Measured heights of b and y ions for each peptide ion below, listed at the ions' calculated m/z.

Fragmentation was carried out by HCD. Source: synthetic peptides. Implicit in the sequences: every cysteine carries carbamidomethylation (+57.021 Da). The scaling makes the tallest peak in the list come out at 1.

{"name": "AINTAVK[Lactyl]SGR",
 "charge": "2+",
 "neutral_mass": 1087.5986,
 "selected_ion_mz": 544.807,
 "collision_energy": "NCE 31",
 "msms": [[175.12,0.23,"y1"],[185.13,0.58,"b2"],[232.14,0.10,"y2"],[299.17,0.20,"b3"],[309.68,0.01,"y5^2+"],[319.17,0.28,"y3"],[345.20,0.02,"y6^2+"],[395.72,0.01,"y7^2+"],[400.22,0.08,"b4"],[429.24,0.01,"b8^2+"],[471.26,0.05,"b5"],[509.29,0.01,"y9^2+"],[519.29,0.50,"y4"],[570.32,0.02,"b6"],[618.36,0.92,"y5"],[689.39,0.60,"y6"],[790.44,0.60,"y7"],[904.48,1.00,"y8"]]}

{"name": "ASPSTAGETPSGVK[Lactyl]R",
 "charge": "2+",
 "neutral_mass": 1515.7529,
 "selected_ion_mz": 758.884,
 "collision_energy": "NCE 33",
 "msms": [[159.08,0.06,"b2"],[175.12,0.41,"y1"],[375.24,0.04,"y2"],[679.85,0.44,"y13^2+"],[715.41,1.00,"y6"],[723.37,0.06,"y14^2+"],[816.46,0.50,"y7"],[945.50,0.21,"y8"],[1002.52,0.96,"y9"],[1073.56,0.60,"y10"],[1174.61,0.34,"y11"],[1261.64,0.32,"y12"],[1358.69,0.10,"y13"]]}

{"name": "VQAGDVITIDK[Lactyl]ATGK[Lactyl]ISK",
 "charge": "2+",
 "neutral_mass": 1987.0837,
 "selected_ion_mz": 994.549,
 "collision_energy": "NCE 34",
 "msms": [[147.11,0.23,"y1"],[228.13,0.81,"b2"],[234.14,0.19,"y2"],[299.17,0.21,"b3"],[347.23,0.16,"y3"],[471.22,0.28,"b5"],[547.34,0.14,"y4"],[570.29,0.18,"b6"],[604.37,0.31,"y5"],[705.41,0.36,"y6"],[776.45,0.28,"y7"],[784.42,0.05,"b8"],[976.57,0.37,"y8"],[1091.59,0.74,"y9"],[1204.68,0.32,"y10"],[1305.73,1.00,"y11"],[1418.81,0.56,"y12"],[1517.88,0.16,"y13"],[1689.93,0.19,"y15"],[1760.96,0.19,"y16"]]}

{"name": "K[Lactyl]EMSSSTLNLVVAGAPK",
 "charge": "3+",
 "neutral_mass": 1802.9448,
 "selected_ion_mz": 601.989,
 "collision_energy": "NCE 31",
 "msms": [[147.11,1.00,"y1"],[244.17,0.96,"y2"],[271.67,0.05,"y6^2+"],[315.20,0.06,"y3"],[321.20,0.02,"y7^2+"],[330.17,0.17,"b2"],[372.22,0.31,"y4"],[443.26,0.61,"y5"],[461.21,0.15,"b3"],[468.72,0.11,"b8^2+"],[525.74,0.10,"b9^2+"],[542.33,0.93,"y6"],[548.24,0.09,"b4"],[582.28,0.31,"b10^2+"],[635.27,0.11,"b5"],[641.40,0.77,"y7"],[672.38,0.25,"y14^2+"],[722.30,0.05,"b6"],[754.48,0.07,"y8"],[780.90,0.02,"b15^2+"],[823.35,0.09,"b7"],[829.43,0.03,"b16^2+"],[868.53,0.35,"y9"],[1050.48,0.19,"b9"],[1163.56,0.03,"b10"]]}

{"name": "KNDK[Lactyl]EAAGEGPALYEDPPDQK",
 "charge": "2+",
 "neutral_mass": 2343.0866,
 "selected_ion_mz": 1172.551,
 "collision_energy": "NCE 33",
 "msms": [[147.11,0.01,"y1"],[275.17,0.05,"y2"],[358.17,0.02,"b3"],[390.20,0.03,"y3"],[487.25,0.06,"y4"],[558.29,0.02,"b4"],[584.30,1.00,"y5"],[687.33,0.05,"b5"],[699.33,0.02,"y6"],[758.37,0.03,"b6"],[829.39,0.04,"y16^2+"],[829.41,0.04,"b7"],[886.43,0.03,"b8"],[991.44,0.03,"y8"],[1015.47,0.05,"b9"],[1072.49,0.03,"b10"],[1329.63,0.02,"y12"],[1353.66,0.03,"b13"],[1760.80,0.08,"b16"]]}

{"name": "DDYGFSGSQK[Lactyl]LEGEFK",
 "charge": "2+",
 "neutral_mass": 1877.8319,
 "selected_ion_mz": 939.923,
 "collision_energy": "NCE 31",
 "msms": [[147.11,0.36,"y1"],[231.06,1.00,"b2"],[294.18,0.33,"y2"],[394.12,0.12,"b3"],[423.22,0.10,"y3"],[451.15,0.24,"b4"],[480.25,0.28,"y4"],[569.29,0.03,"y9^2+"],[579.24,0.02,"b10^2+"],[597.80,0.01,"y10^2+"],[609.29,0.33,"y5"],[641.32,0.05,"y11^2+"],[685.25,0.02,"b6"],[714.85,0.01,"y12^2+"],[722.37,0.15,"y6"],[728.82,0.02,"b13^2+"],[743.36,0.01,"y13^2+"],[829.30,0.04,"b8"],[922.49,0.28,"y7"],[957.36,0.01,"b9"],[1050.55,0.07,"y8"],[1137.58,0.09,"y9"],[1194.60,0.19,"y10"],[1281.63,0.46,"y11"],[1428.70,0.02,"y12"],[1485.72,0.09,"y13"]]}

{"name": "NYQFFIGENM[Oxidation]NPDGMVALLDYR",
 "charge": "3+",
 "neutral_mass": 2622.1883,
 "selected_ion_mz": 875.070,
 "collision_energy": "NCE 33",
 "msms": [[175.12,0.13,"y1"],[278.11,0.14,"b2"],[338.18,1.00,"y2"],[340.19,0.02,"y5^2+"],[406.17,0.42,"b3"],[453.21,0.18,"y3"],[553.24,0.16,"b4"],[566.29,0.20,"y4"],[625.32,0.04,"y11^2+"],[679.38,0.22,"y5"],[700.31,0.10,"b5"],[750.41,0.60,"y6"],[813.39,0.06,"b6"],[849.48,0.40,"y7"],[980.52,0.09,"y8"],[999.46,0.02,"b8"],[1037.54,0.39,"y9"],[1152.57,0.17,"y10"],[1249.62,0.78,"y11"],[1260.54,0.01,"b10"],[1363.67,0.12,"y12"],[1374.58,0.02,"b11"]]}

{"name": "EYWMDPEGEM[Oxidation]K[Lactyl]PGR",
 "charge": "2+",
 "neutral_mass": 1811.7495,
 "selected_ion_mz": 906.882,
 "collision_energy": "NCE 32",
 "msms": [[175.12,0.14,"y1"],[232.14,0.03,"y2"],[293.11,0.39,"b2"],[329.19,0.61,"y3"],[479.19,0.26,"b3"],[529.31,0.08,"y4"],[544.76,0.26,"y9^2+"],[602.27,0.02,"y10^2+"],[610.23,0.03,"b4"],[676.34,0.12,"y5"],[725.26,0.03,"b5"],[760.83,0.03,"y12^2+"],[805.39,0.06,"y6"],[822.31,0.01,"b6"],[862.41,0.26,"y7"],[951.36,0.01,"b7"],[991.45,0.05,"y8"],[1088.50,1.00,"y9"],[1137.42,0.01,"b9"],[1203.53,0.33,"y10"],[1334.57,0.16,"y11"],[1484.57,0.01,"b11"],[1520.65,0.04,"y12"]]}